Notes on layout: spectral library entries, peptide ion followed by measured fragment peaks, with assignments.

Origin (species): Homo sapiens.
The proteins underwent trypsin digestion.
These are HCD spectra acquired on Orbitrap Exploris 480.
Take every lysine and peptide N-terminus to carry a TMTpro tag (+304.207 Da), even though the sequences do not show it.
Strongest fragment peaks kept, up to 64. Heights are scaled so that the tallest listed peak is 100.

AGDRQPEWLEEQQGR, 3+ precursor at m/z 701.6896
110.0714	7	?
112.0870	31	R-NH3 immonium
113.0711	9	?
115.0867	21	?
116.0707	13	?
157.1085	12	y1-H2O+
158.0925	35	y1-NH3+
159.0918	43	W immonium
172.1082	7	?
175.1190	64	y1+
199.1077	9	int. PE-CO
215.1139	11	y2-NH3+
227.1027	19	int. PE
230.1702	15	?
232.1404	18	y2+
240.0979	12	?
241.0819	7	?
305.2145	11	tag ion
312.1305	10	?
325.1621	8	?
326.1460	10	?
343.1725	10	y3-NH3+
352.7043	24	b4++
360.1990	14	y3+
369.1403	9	?
376.2516	16	b1+
402.7360	9	?
413.1822	10	int. PEW
433.2730	7	b2+
471.2309	10	y4-NH3+
488.2575	35	y4+
515.7828	6	?
529.7817	16	b7++
548.3016	24	b3+
617.3000	45	y5+
622.8205	15	b8++
679.3630	11	b9++
687.3745	15	b4-NH3+
704.4009	7	b4+
743.8836	18	b10++
746.3426	40	y6+
778.3838	46	y12++
808.4052	7	b11++
815.4323	20	b5-NH3+
859.4265	39	y7+
898.4178	7	?
903.4363	8	?
962.9519	13	?
963.4504	17	?
965.9594	22	?
971.4615	23	?
971.9625	58	?
974.4709	67	?
1041.5327	8	b7-NH3+
1045.5059	53	y8+
1156.5389	8	y9-H2O+
1174.5397	13	y9+
1254.5791	8	y10-NH3+
1271.6018	100	y10+
1381.6516	8	y11-H2O+
1382.6381	17	y11-NH3+
1399.6608	20	y11+
1460.6838	7	?
1710.7836	7	y14-NH3+
Confidence: near certain, 99%

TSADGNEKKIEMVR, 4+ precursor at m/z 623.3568
110.0713	49	?
112.0870	7	R-NH3 immonium
116.0707	9	?
120.0689	7	?
120.0809	10	?
158.0925	13	y1-NH3+
159.0757	12	?
175.1190	100	y1+
230.1702	52	?
232.1768	10	?
233.1802	22	?
274.1874	7	y2+
305.2144	33	tag ion
388.2879	21	?
405.2279	36	y3+
406.2619	20	b1+
420.2414	18	?
493.2944	13	b2+
534.2703	20	y4+
564.3322	12	b3+
567.3093	22	?
604.6930	17	y10+++
617.8206	14	?
647.3550	19	y5+
650.3511	12	?
668.3574	34	?
679.3581	52	b4+
686.3495	11	?
696.0675	10	b11+++
736.3807	9	b5+
767.4244	9	?
773.4332	8	?
777.0981	18	?
777.4318	31	?
825.9705	8	?
826.4683	15	?
828.4744	17	?
836.4460	8	?
850.4254	8	b6+
854.4585	8	?
906.5395	7	y10++
907.4780	7	?
979.4662	8	b7+
1043.0837	7	y13++
1053.0706	7	?
1076.0696	9	?
1079.0757	6	?
1080.0754	7	?
1084.5767	21	?
1085.5764	40	?
1088.5869	30	?
1090.5938	44	?
1489.7997	7	?
1491.7950	13	?
1497.8182	10	?
1499.8196	9	?
1501.8317	13	?
2007.0181	12	?
2010.0127	20	?
2019.0396	13	?
2022.0490	10	?
2025.0608	14	?
2028.0587	12	?
2039.0031	6	?
Confidence: near certain, 99%